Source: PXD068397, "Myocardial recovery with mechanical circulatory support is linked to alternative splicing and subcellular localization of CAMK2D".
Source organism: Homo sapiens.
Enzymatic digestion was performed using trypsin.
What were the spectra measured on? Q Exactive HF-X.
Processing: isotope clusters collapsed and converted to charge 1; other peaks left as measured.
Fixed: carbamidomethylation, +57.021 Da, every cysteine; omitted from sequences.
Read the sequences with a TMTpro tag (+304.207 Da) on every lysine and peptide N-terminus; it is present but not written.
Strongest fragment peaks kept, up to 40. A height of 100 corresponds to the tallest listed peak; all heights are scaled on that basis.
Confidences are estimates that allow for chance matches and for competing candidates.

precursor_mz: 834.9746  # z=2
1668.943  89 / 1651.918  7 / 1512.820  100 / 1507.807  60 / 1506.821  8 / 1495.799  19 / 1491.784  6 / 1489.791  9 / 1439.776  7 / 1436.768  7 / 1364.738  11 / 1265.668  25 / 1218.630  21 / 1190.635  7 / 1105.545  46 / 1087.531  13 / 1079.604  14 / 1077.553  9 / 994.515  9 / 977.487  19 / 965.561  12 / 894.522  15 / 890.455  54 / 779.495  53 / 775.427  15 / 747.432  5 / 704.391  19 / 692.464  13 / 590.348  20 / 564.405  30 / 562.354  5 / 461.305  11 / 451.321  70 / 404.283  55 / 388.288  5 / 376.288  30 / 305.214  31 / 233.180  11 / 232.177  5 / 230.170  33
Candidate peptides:
#1 VGENADSQIK (99%)
PTMs: only the fixed ones
Calculated mass: 1667.9339 Da
Error: +0.4 ppm
Backbone bonds with an ion: 9 of 9
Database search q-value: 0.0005
Protein's organism: Homo sapiens
Neutral mass: 1667.935 Da
Order not fixed by the main ion series: none
Marked peaks: 451.321 y1, 564.405 y2, 692.464 y3, 779.495 y4, 894.522 y5, 965.561 y6, 1079.604 y7, 1265.668 y9, 404.283 b1, 461.305 b2, 590.348 b3, 704.391 b4, 775.427 b5, 890.455 b6, 977.487 b7, 1105.545 b8, 1218.630 b9, 1190.635 y8-H2O, 1087.531 b8-H2O, 376.288 a1, 562.354 a3, 747.432 a5, 1077.553 a8, 1668.943 parent, 305.214 cleaved tag